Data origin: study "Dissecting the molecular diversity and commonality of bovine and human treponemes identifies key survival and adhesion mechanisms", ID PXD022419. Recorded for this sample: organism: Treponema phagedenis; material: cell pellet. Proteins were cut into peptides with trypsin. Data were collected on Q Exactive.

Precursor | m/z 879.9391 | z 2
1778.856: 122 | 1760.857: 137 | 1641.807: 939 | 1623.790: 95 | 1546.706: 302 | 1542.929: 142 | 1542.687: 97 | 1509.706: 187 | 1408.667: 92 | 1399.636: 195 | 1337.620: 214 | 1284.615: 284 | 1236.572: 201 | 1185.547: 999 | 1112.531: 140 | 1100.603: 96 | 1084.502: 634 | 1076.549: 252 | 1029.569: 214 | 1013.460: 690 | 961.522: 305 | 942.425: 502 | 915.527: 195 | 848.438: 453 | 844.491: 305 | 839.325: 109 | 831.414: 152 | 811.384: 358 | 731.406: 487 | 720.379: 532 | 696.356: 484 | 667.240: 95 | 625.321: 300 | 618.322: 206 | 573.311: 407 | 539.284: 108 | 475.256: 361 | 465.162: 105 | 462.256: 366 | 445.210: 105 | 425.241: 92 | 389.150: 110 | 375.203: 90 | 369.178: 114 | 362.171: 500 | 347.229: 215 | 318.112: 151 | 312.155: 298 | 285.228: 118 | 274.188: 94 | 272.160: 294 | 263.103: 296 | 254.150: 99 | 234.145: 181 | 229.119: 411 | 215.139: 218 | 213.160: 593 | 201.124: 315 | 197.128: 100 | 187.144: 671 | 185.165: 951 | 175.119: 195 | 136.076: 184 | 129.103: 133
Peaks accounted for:
y2 234.145
y3 347.229
y4 462.256
y5 625.321
y6 696.356
y7 811.384
y8 942.425
y9 1013.460
y10 1084.502
y11 1185.547
y12 1284.615
y13 1399.636
y14 1546.706
b2 213.160
b4 475.256
y1-18 129.103
a2 185.165
int. VT 201.124
int. DL 229.119
int. FD 263.103
int. AMD 318.112
int. VFD 362.171
int. AAMD 389.150
int. DAYD 465.162
imm. Y 136.076
Best match: LVFDVTAAMDAYDLSK (prob. 99%)
PTMs: none
Formula: C79H123N17O26S
Calculated monoisotopic mass: 1757.8546 Da
Error: +5.1 ppm
Share of listed intensity explained: 52%
Cleavages seen: 13 of 15
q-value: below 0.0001
From protein: Isoleucine--tRNA ligase (ileS, A0AAE6ITW3)
Residues: 728-743
Neutral mass: 1757.864 Da
Probable second peptide in the scan: TLGINFLVHPDEEAANAIINTVER (3+, m/z 879.47): y1 175.119, b2 215.139, b3 272.160, y5 618.322, y6 731.406, y7 844.491, y8 915.527, y9 1029.569, y10 1100.603, y15 1641.807